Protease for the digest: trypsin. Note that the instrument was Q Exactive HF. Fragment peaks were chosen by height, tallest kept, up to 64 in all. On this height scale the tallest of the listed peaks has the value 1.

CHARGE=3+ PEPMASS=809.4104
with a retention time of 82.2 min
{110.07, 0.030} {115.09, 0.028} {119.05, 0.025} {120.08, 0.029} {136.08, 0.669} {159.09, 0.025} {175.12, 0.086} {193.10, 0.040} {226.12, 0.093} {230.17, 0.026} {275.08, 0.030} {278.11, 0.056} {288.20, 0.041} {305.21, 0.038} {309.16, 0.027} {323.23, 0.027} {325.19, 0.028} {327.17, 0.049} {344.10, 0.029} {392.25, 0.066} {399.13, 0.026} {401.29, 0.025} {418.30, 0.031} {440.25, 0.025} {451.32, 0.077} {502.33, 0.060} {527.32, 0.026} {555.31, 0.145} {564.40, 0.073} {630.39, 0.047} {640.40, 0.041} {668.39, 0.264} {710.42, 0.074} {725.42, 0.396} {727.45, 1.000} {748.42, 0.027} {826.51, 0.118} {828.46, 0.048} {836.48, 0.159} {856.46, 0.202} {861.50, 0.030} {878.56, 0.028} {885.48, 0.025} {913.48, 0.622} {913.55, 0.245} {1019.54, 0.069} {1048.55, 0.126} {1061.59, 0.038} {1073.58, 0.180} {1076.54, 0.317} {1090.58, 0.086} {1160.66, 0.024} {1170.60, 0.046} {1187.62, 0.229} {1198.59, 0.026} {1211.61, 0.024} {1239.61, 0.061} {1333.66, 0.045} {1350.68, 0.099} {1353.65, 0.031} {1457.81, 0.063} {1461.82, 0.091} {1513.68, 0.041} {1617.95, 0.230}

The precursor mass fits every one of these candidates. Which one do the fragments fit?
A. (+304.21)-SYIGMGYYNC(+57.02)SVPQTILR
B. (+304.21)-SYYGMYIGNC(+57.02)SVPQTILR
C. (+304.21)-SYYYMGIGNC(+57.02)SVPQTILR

(+304.21)-SYIGMGYYNC(+57.02)SVPQTILR (A).

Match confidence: very high
Fragment matches:
Imm-Y: 136.08
y1: 175.12
int PQ: 226.12
int NC(+57.02): 275.08
int YN: 278.11
y2: 288.20
tag ion: 305.21
int PQT-H2O: 309.16
int VPQ: 325.19
int PQT: 327.17
b1: 392.25
y3: 401.29
int PQTI: 440.25
y4: 502.33
a2: 527.32
b2: 555.31
y5: 630.39
a3: 640.40
b3: 668.39
y6-NH3: 710.42
b4: 725.42
y6: 727.45
y7: 826.51
a5: 828.46
b5: 856.46
a6: 885.48
b6: 913.48
y8: 913.55
a7: 1048.55
y9: 1073.58
b7: 1076.54
y10-NH3: 1170.60
y10: 1187.62
a8: 1211.61
b8: 1239.61
y11-NH3: 1333.66
y11: 1350.68
b9: 1353.65
b10: 1513.68